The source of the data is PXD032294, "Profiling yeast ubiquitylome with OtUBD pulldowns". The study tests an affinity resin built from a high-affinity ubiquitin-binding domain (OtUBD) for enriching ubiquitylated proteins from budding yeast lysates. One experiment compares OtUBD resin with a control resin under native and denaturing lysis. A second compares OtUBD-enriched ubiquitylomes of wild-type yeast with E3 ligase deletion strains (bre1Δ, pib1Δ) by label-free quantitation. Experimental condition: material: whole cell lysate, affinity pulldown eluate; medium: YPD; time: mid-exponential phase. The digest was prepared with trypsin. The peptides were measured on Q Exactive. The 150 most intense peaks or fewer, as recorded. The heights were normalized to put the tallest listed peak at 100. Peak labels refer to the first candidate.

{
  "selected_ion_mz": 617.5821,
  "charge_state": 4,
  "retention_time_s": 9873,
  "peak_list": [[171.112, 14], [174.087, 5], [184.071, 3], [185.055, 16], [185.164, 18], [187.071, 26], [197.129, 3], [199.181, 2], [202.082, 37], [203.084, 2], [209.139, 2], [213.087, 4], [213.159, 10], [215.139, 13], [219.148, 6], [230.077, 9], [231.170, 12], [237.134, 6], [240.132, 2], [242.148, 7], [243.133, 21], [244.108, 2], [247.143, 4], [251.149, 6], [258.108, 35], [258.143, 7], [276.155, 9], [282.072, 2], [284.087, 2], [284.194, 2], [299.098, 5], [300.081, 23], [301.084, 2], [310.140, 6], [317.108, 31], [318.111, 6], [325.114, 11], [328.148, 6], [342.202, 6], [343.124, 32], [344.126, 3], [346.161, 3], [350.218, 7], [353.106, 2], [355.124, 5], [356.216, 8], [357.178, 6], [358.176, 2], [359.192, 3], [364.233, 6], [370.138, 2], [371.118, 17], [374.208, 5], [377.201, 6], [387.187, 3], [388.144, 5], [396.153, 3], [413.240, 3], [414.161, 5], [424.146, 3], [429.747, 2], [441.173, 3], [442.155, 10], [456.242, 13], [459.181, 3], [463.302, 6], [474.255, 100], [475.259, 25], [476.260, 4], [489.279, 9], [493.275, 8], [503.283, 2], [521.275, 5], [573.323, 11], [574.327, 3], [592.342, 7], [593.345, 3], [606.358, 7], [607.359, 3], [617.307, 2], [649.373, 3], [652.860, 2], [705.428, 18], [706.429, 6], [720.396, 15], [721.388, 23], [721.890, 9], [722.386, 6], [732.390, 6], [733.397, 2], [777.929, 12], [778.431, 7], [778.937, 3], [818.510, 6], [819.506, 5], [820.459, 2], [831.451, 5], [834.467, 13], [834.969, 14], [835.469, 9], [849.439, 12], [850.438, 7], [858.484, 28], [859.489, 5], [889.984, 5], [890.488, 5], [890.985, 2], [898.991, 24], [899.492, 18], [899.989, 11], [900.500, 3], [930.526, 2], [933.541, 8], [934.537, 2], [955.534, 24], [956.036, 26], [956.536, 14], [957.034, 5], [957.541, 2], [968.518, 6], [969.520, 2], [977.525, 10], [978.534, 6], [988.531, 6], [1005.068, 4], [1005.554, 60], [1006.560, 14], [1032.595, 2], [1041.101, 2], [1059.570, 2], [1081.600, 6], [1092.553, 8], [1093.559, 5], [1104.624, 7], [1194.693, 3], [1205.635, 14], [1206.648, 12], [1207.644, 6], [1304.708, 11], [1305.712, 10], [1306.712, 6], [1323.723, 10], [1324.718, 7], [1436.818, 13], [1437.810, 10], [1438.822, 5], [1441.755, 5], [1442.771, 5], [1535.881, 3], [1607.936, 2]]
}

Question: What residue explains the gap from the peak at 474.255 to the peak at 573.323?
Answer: Observed 99.068, residue mass 99.068, matched to valine (V).

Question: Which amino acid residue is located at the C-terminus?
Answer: Lysine, written K.

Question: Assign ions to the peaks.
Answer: int. AV at 171.112 | a2 at 174.087 | b2-H2O at 184.071 | b2-NH3 at 185.055 | int. VL-CO at 185.164 | int. DA at 187.071 | int. VP at 197.129 | b2 at 202.082 | b2 M+1 at 203.084 | int. HV-CO at 209.139 | int. VL at 213.159 | int. LE-CO at 215.139 | int. FV-CO at 219.148 | int. ND at 230.077 | int. HV at 237.134 | int. AAV at 242.148 | int. LE at 243.133 | int. FV at 247.143 | int. LH at 251.149 | int. DAA at 258.108 | y2-H2O at 258.143 | y2 at 276.155 | int. AVL at 284.194 | b3-H2O at 299.098 | b3-NH3 at 300.081 | b3-NH3 M+1 at 301.084 | int. PTE-H2O at 310.140 | b3 at 317.108 | b3 M+1 at 318.111 | int. PTE at 328.148 | int. VLE at 342.202 | int. LHV at 350.218 | int. LEI at 356.216 | int. DAAV at 357.178 | y3-H2O at 359.192 | int. ILH at 364.233 | b4-H2O at 370.138 | b4-NH3 at 371.118 | y3 at 377.201 | b4 at 388.144 | int. AVLE at 413.240 | b5-H2O at 441.173 | b5-NH3 at 442.155 | y4-H2O at 456.242 | b5 at 459.181 | int. ILHV at 463.302 | y4 at 474.255 | y4 M+1 at 475.259 | y4 M+2 at 476.260 | int. EILH at 493.275 | y5 at 573.323 | y5 M+1 at 574.327 | y11^2 at 652.860 | y6 at 720.396 | y12^2 at 721.388 | y12^2 M+1 at 721.890 | y12^2 M+2 at 722.386 | y13^2 at 777.929 | y13^2 M+1 at 778.431 | y13^2 M+2 at 778.937 | y14^2 at 834.467 | y14^2 M+1 at 834.969 | y14^2 M+2 at 835.469 | y7 at 849.439 | y7 M+1 at 850.438 | y15-H2O^2 at 889.984 | y15-H2O^2 M+1 at 890.488 | y15-H2O^2 M+2 at 890.985 | y15^2 at 898.991 | y15^2 M+1 at 899.492 | y15^2 M+2 at 899.989 | y16^2 at 955.534 | y16^2 M+1 at 956.036 | y16^2 M+2 at 956.536 | y16^2 M+3 at 957.034 | y8 at 977.525 | y8 M+1 at 978.534 | b18-H2O^2 at 988.531 | y17^2 at 1005.068 | y9 at 1092.553 | y9 M+1 at 1093.559 | y10 at 1205.635 | y10 M+1 at 1206.648 | y10 M+2 at 1207.644 | y11 at 1304.708 | y11 M+1 at 1305.712 | y11 M+2 at 1306.712 | y12 at 1441.755

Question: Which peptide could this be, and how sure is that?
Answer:
  SNDAAVLEILHVLDKEFVPTEK | near certain

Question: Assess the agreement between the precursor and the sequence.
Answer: Calculated m/z: 617.5824; error: -0.5 ppm.

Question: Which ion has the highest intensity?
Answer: What appears at m/z 474.255 is y4, namely the last 4 residues (PTEK), charge 1+.

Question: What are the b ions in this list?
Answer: b2, b3, b4 and b5.

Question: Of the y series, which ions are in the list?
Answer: y2, y3, y4, y5, y6, y7, y8, y9, y10, y11, y12, y13, y14, y15, y16 and y17.